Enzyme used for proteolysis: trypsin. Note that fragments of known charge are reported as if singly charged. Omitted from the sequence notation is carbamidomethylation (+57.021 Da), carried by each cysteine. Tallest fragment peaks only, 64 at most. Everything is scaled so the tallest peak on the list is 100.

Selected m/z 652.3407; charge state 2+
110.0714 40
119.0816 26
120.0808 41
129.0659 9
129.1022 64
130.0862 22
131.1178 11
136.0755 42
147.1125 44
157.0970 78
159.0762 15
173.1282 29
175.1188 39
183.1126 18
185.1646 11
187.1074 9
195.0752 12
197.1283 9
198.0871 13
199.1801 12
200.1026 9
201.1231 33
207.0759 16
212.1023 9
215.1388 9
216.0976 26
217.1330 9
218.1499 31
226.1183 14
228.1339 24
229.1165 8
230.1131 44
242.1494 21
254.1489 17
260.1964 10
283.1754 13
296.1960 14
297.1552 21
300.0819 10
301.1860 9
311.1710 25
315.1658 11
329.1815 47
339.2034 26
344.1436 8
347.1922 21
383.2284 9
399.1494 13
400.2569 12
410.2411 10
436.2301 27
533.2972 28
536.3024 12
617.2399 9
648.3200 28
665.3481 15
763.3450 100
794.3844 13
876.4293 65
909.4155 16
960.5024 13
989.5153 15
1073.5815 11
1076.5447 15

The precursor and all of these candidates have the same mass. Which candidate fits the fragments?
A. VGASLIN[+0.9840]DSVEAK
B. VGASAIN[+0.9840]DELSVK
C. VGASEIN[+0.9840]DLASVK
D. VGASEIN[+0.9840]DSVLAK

Best fit: A
b and y ions that find a matching peak: 12 for A, 6 for B, 6 for C and 7 for D.

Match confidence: almost certain
Matched peaks: 147.11: y1, 218.15: y2, 347.19: y3, 533.30: y5, 648.32: y6, 763.35: y7, 876.43: y8, 989.52: y9, 1076.54: y10, 157.10: b2, 228.13: b3, 315.17: b4, 130.09: y1-17, 201.12: y2-17, 329.18: y3-18, 297.16: b4-18, 410.24: b5-18, 129.10: a2, 129.07: internal GA, 159.08: internal AS, 187.11: internal SV, 198.09: internal GAS-18, 216.10: internal GAS, 229.12: internal IN[+0.9840], 344.14: internal IN[+0.9840]D